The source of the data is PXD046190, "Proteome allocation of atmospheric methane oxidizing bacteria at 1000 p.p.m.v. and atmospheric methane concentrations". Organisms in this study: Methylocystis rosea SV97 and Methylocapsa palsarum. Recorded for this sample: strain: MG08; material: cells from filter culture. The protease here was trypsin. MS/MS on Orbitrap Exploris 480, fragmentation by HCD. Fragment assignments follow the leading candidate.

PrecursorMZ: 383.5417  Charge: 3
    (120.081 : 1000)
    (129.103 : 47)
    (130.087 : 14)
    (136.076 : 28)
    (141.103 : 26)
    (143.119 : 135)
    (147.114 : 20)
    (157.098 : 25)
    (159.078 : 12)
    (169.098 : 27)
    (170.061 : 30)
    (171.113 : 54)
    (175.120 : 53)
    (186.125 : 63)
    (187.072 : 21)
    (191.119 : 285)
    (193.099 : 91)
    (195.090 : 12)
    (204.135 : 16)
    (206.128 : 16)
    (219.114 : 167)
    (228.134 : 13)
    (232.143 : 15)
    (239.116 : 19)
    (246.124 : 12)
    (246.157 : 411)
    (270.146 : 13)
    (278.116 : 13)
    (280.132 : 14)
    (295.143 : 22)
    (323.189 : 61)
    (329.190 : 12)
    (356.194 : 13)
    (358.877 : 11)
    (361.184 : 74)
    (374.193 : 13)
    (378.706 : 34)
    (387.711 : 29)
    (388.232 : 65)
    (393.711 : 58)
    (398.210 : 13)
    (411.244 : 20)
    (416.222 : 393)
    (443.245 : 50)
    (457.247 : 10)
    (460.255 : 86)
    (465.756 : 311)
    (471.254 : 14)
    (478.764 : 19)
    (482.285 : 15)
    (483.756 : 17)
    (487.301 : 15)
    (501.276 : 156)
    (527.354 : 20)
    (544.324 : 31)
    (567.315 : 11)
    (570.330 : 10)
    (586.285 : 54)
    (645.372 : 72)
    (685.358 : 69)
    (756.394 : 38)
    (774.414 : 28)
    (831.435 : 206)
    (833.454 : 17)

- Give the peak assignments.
  y1 = 175.120; y2 = 246.157; y3 = 361.184; y4 = 460.255; y5 = 645.372; y5++ = 323.189; y6 = 774.414; y6++ = 387.711; y7 = 831.435; y7++ = 416.222; y8++ = 465.756; y9++ = 501.276; b2 = 219.114; y6-H2O++ = 378.706; y8-NH3++ = 457.247; a2 = 191.119; internal VG-CO = 129.103; internal AV-CO = 143.119; internal VG = 157.098; internal GE-CO = 159.078; internal AV = 171.113; internal GE = 187.072; internal AVG = 228.134; imm(F) = 120.081

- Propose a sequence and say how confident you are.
  FAVGEK[Carbamidomethyl]VDAR [0.90]

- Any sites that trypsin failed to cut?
  Missed cleavages: none.

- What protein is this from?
  30S ribosomal protein S1 (EHO51_09570, A0A3G8M774, Methylocystis rosea), residues 509 to 518 (shared; other genes: 2).

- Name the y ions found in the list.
  y1, y2, y3, y4, y5, y6, y7, y8 and y9.